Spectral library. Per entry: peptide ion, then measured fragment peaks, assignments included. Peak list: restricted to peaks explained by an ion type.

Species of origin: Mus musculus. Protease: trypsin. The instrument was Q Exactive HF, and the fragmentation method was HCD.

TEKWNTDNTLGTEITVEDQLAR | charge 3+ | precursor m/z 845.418
- 141.07 -> I=124 [GT-H2O internal]
- 159.08 -> I=56 [GT internal]
- 159.09 -> I=138 [immonium W]
- 173.13 -> I=184 [TV-CO internal]
- 175.12 -> I=263 [y1]
- 187.14 -> I=108 [TL-CO internal]
- 197.13 -> I=174 [TL-H2O internal]
- 201.12 -> I=118 [TV internal]
- 203.10 -> I=191 [a2]
- 213.09 -> I=59 [b2-H2O]
- 215.14 -> I=154 [TL internal]
- 216.10 -> I=78 [NT internal]
- 231.10 -> I=249 [b2]
- 240.13 -> I=76 [EK-H2O internal]
- 246.16 -> I=171 [y2]
- 258.14 -> I=48 [EK internal]
- 270.11 -> I=169 [GTE-H2O internal]
- 288.12 -> I=72 [GTE internal]
- 331.13 -> I=56 [NTD internal]
- 359.19 -> I=55 [b3]
- 359.24 -> I=85 [y3]
- 487.30 -> I=454 [y4]
- 536.74 -> I=95 [b9-H2O 2+]
- 545.27 -> I=87 [b4]
- 545.75 -> I=47 [b9 2+]
- 602.33 -> I=297 [y5]
- 659.31 -> I=77 [b5]
- 731.37 -> I=671 [y6]
- 736.84 -> I=50 [b13-H2O 2+]
- 760.36 -> I=63 [b6]
- 830.44 -> I=515 [y7]
- 875.39 -> I=64 [b7]
- 931.48 -> I=999 [y8]
- 1044.57 -> I=370 [y9]
- 1072.48 -> I=54 [b9-H2O]
- 1073.46 -> I=48 [b9-NH3]
- 1173.61 -> I=99 [y10]
- 1313.68 -> I=58 [y12-H2O]
- 1331.68 -> I=173 [y12]
Confidence in the match: 99%

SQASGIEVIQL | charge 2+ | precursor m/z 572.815
- 132.10 -> I=164 [y1]
- 198.09 -> I=52 [b2-H2O]
- 216.10 -> I=309 [b2]
- 242.15 -> I=999 [y2-H2O]
- 243.13 -> I=542 [y2-NH3]
- 260.16 -> I=215 [y2]
- 287.14 -> I=122 [b3]
- 300.16 -> I=44 [GIE internal]
- 329.18 -> I=70 [ASGI internal]
- 342.20 -> I=55 [IEV internal]
- 387.19 -> I=57 [SGIE internal]
- 399.22 -> I=59 [GIEV internal]
- 413.18 -> I=60 [b5-H2O]
- 526.26 -> I=70 [b6-H2O]
- 527.25 -> I=66 [b6-NH3]
- 544.27 -> I=56 [b6]
- 655.31 -> I=99 [b7-H2O]
- 673.32 -> I=163 [b7]
- 754.37 -> I=64 [b8-H2O]
- 772.38 -> I=114 [b8]
Confidence in the match: 99%